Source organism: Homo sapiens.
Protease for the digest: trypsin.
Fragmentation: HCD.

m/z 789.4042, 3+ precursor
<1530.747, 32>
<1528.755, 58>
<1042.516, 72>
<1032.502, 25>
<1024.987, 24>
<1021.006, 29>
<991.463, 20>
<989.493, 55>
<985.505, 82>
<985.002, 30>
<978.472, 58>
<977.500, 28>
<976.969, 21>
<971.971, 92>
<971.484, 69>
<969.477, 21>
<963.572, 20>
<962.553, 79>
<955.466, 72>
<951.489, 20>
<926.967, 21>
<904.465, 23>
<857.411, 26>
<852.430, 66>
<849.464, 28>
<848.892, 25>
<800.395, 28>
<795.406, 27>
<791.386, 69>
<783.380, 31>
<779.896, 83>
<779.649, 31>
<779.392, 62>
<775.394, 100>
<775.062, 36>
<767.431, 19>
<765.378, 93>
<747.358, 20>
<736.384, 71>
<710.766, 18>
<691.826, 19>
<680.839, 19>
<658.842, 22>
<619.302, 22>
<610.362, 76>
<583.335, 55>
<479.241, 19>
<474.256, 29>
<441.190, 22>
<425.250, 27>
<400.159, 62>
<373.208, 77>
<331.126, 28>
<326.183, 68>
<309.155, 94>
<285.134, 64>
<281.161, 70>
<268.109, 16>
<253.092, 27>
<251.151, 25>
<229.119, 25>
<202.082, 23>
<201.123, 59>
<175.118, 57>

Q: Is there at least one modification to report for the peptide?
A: Yes. Reportable: carbamylation on the N-terminus.

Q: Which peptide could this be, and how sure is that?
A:
1) [Carbamyl]-GPKVDINAPDVEVHGPDWHLK | 99%

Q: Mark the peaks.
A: b3-NH3 (309.155) | b3 (326.183) | b4 (425.250) | y4 (583.335) | y11 2+ (658.842) | b13-NH3 2+ (680.839) | y14-H2O 2+ (791.386) | y6 (795.406) | y14 2+ (800.395) | y15-NH3 2+ (848.892) | y7 (852.430) | y15 2+ (857.411) | y17 2+ (971.484) | b18-NH3 2+ (976.969) | y8 (989.493) | y18 2+ (1021.006) | b10-H2O (1032.502) | y13 (1528.755)

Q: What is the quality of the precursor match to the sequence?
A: With a calculated m/z of 789.4011, the error comes to +3.9 ppm.